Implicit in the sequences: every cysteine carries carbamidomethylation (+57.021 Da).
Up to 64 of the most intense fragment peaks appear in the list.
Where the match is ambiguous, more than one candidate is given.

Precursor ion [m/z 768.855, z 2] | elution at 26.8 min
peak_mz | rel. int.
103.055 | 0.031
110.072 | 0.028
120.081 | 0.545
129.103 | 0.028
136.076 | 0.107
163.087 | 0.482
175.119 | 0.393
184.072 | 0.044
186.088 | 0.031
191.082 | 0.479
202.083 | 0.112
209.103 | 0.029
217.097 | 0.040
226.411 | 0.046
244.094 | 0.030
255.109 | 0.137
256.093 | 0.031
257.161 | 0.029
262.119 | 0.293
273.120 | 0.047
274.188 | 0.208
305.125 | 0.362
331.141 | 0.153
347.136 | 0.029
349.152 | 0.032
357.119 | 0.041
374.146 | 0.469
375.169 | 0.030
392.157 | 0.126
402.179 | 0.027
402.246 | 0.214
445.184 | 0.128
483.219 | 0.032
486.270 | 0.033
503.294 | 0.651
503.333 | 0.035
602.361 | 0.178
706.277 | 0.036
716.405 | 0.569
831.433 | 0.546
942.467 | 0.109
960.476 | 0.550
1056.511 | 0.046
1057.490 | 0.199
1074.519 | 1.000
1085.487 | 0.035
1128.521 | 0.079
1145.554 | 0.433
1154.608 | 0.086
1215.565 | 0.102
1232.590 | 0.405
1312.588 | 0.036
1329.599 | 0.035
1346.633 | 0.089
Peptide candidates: {"[Carbamyl]-FNSANEDNVTQVR": "strong, 90%"}
PTMs: carbamylation on the N-terminus
Calculated mass: 1535.6964 Da
Bond coverage: 12 of 12
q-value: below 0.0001
From protein: Catalase (Cat, P24270)
Protein's organism: Mus musculus
Residues the ladder does not order: none
Annotation:
imm(F): 120.081
a1: 163.087
y1: 175.119
internal-NS-H2O: 184.072
internal-AN: 186.088
b1: 191.082
internal-NS: 202.083
internal-NE: 244.094
internal-NSA-H2O: 255.109
y2-NH3: 257.161
internal-NSA: 273.120
y2: 274.188
b2: 305.125
b3-H2O: 374.146
b3: 392.157
y3: 402.246
b4-H2O: 445.184
y4-NH3: 486.270
y4: 503.294
y5: 602.361
b6: 706.277
y6: 716.405
y7: 831.433
y8-H2O: 942.467
y8: 960.476
y9-H2O: 1056.511
y9-NH3: 1057.490
y9: 1074.519
y10-NH3: 1128.521
y10: 1145.554
y11-NH3: 1215.565
y11: 1232.590
y12-NH3: 1329.599
y12: 1346.633

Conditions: Sample from Mus musculus. The protein sample was treated with trypsin for digestion. The method of fragmentation was HCD.